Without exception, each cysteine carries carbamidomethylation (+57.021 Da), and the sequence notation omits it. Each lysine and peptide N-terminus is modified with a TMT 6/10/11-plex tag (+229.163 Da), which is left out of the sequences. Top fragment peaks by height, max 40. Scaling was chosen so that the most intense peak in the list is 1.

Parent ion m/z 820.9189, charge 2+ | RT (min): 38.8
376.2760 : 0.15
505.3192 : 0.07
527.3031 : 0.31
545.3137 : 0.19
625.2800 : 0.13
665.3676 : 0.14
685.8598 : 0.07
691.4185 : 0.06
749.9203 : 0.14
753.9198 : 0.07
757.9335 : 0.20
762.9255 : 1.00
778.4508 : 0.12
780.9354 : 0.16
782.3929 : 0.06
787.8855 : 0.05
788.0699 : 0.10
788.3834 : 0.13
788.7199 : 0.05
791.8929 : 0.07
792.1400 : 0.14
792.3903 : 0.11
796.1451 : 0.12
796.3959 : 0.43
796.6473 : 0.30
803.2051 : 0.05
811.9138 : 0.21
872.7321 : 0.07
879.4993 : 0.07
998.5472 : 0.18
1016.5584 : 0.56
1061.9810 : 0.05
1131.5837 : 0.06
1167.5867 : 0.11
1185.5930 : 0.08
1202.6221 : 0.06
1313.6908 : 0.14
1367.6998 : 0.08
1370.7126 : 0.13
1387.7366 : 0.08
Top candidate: S(+79.97)LDHTSSVEK - confident
Modified residues: phosphorylation on S1; Molecular formula: C61[13C]8H116N15[15N]2O26P; Precursor error: +0.5 ppm; Bonds covered: 7 of 9; From protein: WD repeat-containing protein (PF3D7_0606600, C6KSR4); Protein positions: 951-960; Observed mass: 1639.823 Da; Order taken from the database: S1-L2, S7-V8
Assigned peaks:
376.2760 : 0.15 y1
505.3192 : 0.07 y2
527.3031 : 0.31 b3-H3PO4
545.3137 : 0.19 ?
625.2800 : 0.13 b3
665.3676 : 0.14 ?
685.8598 : 0.07 ?
691.4185 : 0.06 y4
749.9203 : 0.14 ?
753.9198 : 0.07 ?
757.9335 : 0.20 ?
762.9255 : 1.00 ?
778.4508 : 0.12 y5
780.9354 : 0.16 ?
782.3929 : 0.06 ?
787.8855 : 0.05 ?
788.0699 : 0.10 ?
788.3834 : 0.13 ?
788.7199 : 0.05 ?
791.8929 : 0.07 ?
792.1400 : 0.14 ?
792.3903 : 0.11 ?
796.1451 : 0.12 ?
796.3959 : 0.43 ?
796.6473 : 0.30 ?
803.2051 : 0.05 ?
811.9138 : 0.21 precursor-H2O^2
872.7321 : 0.07 ?
879.4993 : 0.07 y6
998.5472 : 0.18 y7-H2O
1016.5584 : 0.56 y7
1061.9810 : 0.05 ?
1131.5837 : 0.06 y8
1167.5867 : 0.11 b9-H3PO4
1185.5930 : 0.08 ?
1202.6221 : 0.06 ?
1313.6908 : 0.14 ?
1367.6998 : 0.08 ?
1370.7126 : 0.13 ?
1387.7366 : 0.08 ?

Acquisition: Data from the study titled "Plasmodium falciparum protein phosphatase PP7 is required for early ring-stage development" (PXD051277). This sample is of Plasmodium falciparum 3D7 origin. Sample details: strain: 3D7 DiCre PP7-HA:loxP; material: schizonts (saponin-lysed parasite pellet); medium: RPMI 1640 with Albumax II in human erythrocytes; extract: SMOAC phosphopeptide enrichment, basic reversed-phase fractionation; tmt channels: vehicle (DMSO) vs rapamycin-induced PP7 disruption, 5 each; fraction: fraction 4. The digestion used trypsin. Note that the data were acquired on Orbitrap Eclipse with CID fragmentation.